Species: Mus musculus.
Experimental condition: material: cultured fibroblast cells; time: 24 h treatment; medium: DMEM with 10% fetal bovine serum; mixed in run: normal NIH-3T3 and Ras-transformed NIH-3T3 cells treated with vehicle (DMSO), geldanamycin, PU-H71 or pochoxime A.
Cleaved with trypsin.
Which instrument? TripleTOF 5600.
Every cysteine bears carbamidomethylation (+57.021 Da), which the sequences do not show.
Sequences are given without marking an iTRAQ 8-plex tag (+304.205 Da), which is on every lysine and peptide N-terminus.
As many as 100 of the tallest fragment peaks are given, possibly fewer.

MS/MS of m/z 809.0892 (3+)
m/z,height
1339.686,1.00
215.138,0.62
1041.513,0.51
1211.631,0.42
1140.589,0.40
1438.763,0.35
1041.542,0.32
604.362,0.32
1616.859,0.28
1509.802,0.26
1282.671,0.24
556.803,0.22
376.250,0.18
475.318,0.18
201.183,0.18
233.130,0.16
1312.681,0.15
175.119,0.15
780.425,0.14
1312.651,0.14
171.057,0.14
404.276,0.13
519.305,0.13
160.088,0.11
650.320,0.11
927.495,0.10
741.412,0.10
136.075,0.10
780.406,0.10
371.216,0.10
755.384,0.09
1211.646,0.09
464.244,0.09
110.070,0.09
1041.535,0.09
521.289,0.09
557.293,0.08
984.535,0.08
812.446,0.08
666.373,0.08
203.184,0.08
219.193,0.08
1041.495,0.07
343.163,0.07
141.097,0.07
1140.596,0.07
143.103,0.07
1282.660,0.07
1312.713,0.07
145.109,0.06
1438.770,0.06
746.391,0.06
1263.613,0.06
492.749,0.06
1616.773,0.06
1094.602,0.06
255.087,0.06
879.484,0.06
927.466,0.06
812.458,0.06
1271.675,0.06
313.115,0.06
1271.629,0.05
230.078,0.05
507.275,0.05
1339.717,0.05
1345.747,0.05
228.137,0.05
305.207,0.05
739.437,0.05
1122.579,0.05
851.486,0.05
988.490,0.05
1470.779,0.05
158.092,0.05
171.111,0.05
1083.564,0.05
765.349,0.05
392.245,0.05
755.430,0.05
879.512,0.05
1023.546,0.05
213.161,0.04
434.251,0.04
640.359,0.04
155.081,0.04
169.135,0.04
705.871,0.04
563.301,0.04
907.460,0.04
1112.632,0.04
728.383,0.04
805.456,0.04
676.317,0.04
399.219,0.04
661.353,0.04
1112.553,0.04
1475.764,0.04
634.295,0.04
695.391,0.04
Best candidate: AVEHADGGVAAGVAVLDNPYPV (near certain, 99%)
Mods: only the fixed ones
Theoretical neutral mass: 2424.2592 Da
Intensity explained: 42%
Bonds covered: 15 of 21
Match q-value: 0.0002
Observed mass: 2424.246 Da
Fragment ions: y(2) at 215.138, b(1) at 376.250, b(2) at 475.318, b(3) at 604.362, b(4) at 741.412, b(4)^2 at 371.216, b(5) at 812.458, b(6) at 927.495, b(6)^2 at 464.244, b(7)^2 at 492.749, b(8) at 1041.535, b(9) at 1140.596, b(10) at 1211.631, b(11) at 1282.671, b(12) at 1339.686, b(13) at 1438.763, b(14) at 1509.802, b(9)-18 at 1122.579, b(12)-18^2 at 661.353, b(14)-18^2 at 746.391, internal-VA at 171.111, internal-VL at 213.161, internal-DN at 230.078, internal-LDN at 343.163, imm H at 110.070, imm Y at 136.075